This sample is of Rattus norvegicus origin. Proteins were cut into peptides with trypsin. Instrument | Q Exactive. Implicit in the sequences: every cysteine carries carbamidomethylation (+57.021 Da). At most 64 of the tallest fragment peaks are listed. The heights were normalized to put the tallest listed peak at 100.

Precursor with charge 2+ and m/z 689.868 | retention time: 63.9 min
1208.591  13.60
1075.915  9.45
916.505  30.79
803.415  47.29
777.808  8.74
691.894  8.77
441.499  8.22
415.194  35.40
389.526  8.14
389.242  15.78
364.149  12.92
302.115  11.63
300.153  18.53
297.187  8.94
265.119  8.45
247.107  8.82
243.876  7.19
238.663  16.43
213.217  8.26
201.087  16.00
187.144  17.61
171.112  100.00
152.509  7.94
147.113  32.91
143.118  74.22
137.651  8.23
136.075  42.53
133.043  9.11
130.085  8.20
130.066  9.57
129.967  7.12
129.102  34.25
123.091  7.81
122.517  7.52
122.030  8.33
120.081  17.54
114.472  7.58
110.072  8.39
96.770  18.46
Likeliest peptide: VAEYIDWILEK
Estimated probability: 99%
Alternative assignments: none
Modified residues: none; Formula: C66H99N13O19; Share of listed intensity explained: 66%; Cleavages seen: 6 of 10; From protein: Plasma kallikrein (Klkb1, P14272); Location: 614-624; Organism: Rattus norvegicus; Precursor neutral mass: 1377.721 Da; Order taken from the database: V1-A2, D6-I8, L9-E10
Assignments: 129.102 (y1-18), 130.085 (y1-17), 136.075 (Imm-Y), 143.118 (a2), 147.113 (y1), 171.112 (b2), 201.087 (internal-AE), 300.153 (b3), 364.149 (internal-AEY), 389.242 (y3), 415.194 (internal-IDW), 803.415 (y6), 916.505 (y7), 1208.591 (y9)